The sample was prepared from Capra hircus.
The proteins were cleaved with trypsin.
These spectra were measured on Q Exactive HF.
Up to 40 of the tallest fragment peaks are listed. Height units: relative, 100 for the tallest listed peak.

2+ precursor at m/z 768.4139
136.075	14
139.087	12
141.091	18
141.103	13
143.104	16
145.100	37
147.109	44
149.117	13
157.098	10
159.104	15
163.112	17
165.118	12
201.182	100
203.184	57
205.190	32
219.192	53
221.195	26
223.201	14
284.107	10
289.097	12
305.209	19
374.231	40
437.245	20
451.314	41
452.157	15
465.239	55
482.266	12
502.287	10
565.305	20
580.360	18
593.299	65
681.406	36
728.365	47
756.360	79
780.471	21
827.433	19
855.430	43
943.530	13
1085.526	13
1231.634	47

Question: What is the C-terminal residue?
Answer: It is lysine (K).

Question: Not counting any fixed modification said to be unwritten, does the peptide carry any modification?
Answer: Yes - an iTRAQ 8-plex tag on the N-terminus, carbamidomethylation on C1 and an iTRAQ 8-plex tag on K7.

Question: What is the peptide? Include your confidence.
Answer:
* [iTRAQ8plex]-C[Carbamidomethyl]QYVTEK[iTRAQ8plex], probability 99%

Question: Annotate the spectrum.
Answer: 136.075 imm(Y); 305.209 intact tag; 437.245 a1; 451.314 y1; 465.239 b1; 565.305 a2; 580.360 y2; 593.299 b2; 681.406 y3; 728.365 a3; 756.360 b3; 780.471 y4; 827.433 a4; 855.430 b4; 943.530 y5; 1085.526 b6

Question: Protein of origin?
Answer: Fructose-bisphosphate aldolase (ALDOC, A0A452DZ70), residues 331 to 337 (other genes whose proteins hold it: 2).

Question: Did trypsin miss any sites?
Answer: No missed cleavages.

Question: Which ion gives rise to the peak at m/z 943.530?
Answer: m/z 943.530 corresponds to y5, i.e. the last 5 residues (YVTEK), charge 1+.